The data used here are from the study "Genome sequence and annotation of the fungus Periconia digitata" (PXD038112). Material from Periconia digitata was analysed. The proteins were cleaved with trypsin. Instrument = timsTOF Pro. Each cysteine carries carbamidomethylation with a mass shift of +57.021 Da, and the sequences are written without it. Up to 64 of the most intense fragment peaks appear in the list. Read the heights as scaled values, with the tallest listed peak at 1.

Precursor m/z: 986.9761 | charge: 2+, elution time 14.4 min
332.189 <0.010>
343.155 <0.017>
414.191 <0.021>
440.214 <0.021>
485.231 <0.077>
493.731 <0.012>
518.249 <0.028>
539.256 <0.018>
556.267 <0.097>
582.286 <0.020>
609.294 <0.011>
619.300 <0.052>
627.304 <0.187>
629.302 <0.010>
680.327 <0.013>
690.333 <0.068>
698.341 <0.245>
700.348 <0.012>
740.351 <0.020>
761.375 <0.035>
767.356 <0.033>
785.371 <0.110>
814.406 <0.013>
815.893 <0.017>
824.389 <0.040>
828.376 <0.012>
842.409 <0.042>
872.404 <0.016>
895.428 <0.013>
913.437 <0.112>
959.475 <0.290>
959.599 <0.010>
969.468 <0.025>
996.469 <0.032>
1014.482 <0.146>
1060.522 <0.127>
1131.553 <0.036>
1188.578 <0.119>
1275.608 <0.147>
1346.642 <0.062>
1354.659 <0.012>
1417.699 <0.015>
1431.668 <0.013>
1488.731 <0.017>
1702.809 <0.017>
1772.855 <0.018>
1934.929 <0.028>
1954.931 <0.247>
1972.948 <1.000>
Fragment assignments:
332.189: y3
343.155: b4
414.191: b5
485.231: b6
518.249: y5
556.267: b7
609.294: b8-H2O
619.300: y6
627.304: b8
629.302: y14-H2O^2+
680.327: b9-H2O
690.333: y7
698.341: b9
700.348: y16-H2O^2+
761.375: y8
767.356: b10-H2O
785.371: b10
815.893: y19^2+
824.389: b11-H2O
842.409: b11
895.428: b12-H2O
913.437: b12
959.475: y10
996.469: b13-H2O
1014.482: b13
1060.522: y11
1131.553: y12
1188.578: y13
1275.608: y14
1346.642: y15
1354.659: b17
1417.699: y16
1488.731: y17
1772.855: y21
1972.948: precursor
Peptide call: EAAAAAAAASGATPTAATGEQGK
Probability correct: 0.99
PTMs: none
Formula: C80H133N25O33
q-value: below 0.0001
Protein match: tRNA-binding domain-containing protein (PDIGIT_LOCUS1919, A0A9W4XHN4)
Residues: 246-268
Stretches of unproven order: E1-A2, P14-T15, G19-E20, Q21-K23